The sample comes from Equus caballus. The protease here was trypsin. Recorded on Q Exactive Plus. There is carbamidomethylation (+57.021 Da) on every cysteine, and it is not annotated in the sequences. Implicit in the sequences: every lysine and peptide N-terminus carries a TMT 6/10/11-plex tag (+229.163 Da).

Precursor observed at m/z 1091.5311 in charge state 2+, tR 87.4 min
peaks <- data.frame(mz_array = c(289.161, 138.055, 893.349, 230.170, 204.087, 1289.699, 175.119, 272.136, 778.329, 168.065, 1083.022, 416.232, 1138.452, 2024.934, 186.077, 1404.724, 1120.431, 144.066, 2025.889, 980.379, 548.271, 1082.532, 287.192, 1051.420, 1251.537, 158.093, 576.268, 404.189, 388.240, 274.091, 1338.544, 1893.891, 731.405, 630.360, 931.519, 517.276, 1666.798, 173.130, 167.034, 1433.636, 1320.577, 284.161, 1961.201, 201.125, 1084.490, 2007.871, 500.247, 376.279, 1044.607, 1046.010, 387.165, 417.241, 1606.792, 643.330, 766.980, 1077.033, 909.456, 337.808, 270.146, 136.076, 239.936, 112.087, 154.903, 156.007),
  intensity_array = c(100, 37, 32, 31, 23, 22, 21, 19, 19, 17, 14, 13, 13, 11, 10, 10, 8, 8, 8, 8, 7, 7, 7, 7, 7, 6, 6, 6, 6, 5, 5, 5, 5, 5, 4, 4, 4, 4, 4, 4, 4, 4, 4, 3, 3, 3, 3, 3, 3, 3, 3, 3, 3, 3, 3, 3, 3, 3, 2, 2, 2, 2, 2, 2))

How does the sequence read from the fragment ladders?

The neutral mass is 2181.048 Da for the 2+ precursor at m/z 1091.5311.

The y ions, taken from the C-terminus, build up from water plus a proton (19.018):
y1 175.119: +156.101 = R
y2 289.161: +114.042 = N
y3 404.189: +115.028 = D
y4 517.276: +113.087 = L/I
y5 630.360: +113.084 = L/I
y6 731.405: +101.045 = T
y8 931.519: +200.114 = a gap that could be L/I + S, or T + V
y9 1044.607: +113.088 = L/I
y ion 1289.699: +245.092 = a gap that could be M + N
y ion 1404.724: +115.025 = D
y ion 1606.792: +202.068 = a gap that could be A + M, or D + S
Subtracting the last y ion from MH+: 575.26 = a gap that could be C(+57.02) + W, after taking off the terminal +229.16

From a start of one proton (1.007), the b ions read from the N-terminal end:
b1 287.192: +286.185 = G with the terminal +229.16
b2 416.232: +129.040 = E
b3 576.268: +160.036 = C(+57.02)
b5 778.329: +202.061 = a gap that could be A + M, or D + S
b6 893.349: +115.020 = D
b7 980.379: +87.030 = S
b8 1051.420: +71.041 = A
b9 1138.452: +87.032 = S
b10 1251.537: +113.085 = L/I
b ion 1893.891: +642.354 = a stretch that the mass alone does not identify
Taking water and the last b ion from MH+ leaves 270.15 = a gap that could be N + R

From these steps alone: GEC[202.061 Da]DSASL[200.114 Da]TLLDNR. L = Leu or Ile.

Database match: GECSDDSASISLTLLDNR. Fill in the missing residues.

SD weighs 202.059, for the gap of 202.061.
SL weighs 200.116, for the gap of 200.114.
Whole peptide: calculated 2181.042 Da, measured 2181.048.

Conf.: 99%
Assignments: 112.087 (immonium R-NH3) | 158.093 (y(1)-NH3) | 173.130 (SI-CO internal) | 175.119 (y(1)) | 201.125 (SI internal) | 230.170 (whole tag) | 272.136 (y(2)-NH3) | 287.192 (b(1)) | 289.161 (y(2)) | 387.165 (y(3)-NH3) | 388.240 (a(2)) | 404.189 (y(3)) | 416.232 (b(2)) | 500.247 (y(4)-NH3) | 517.276 (y(4)) | 548.271 (a(3)) | 576.268 (b(3)) | 630.360 (y(5)) | 731.405 (y(6)) | 778.329 (b(5)) | 893.349 (b(6)) | 931.519 (y(8)) | 980.379 (b(7)) | 1044.607 (y(9)) | 1051.420 (b(8)) | 1082.532 (parent-H2O²⁺) | 1083.022 (parent-NH3²⁺) | 1120.431 (b(9)-H2O) | 1138.452 (b(9)) | 1251.537 (b(10)) | 1289.699 (y(12)) | 1404.724 (y(13)) | 1433.636 (b(12)-H2O) | 1606.792 (y(15)) | 1893.891 (b(16))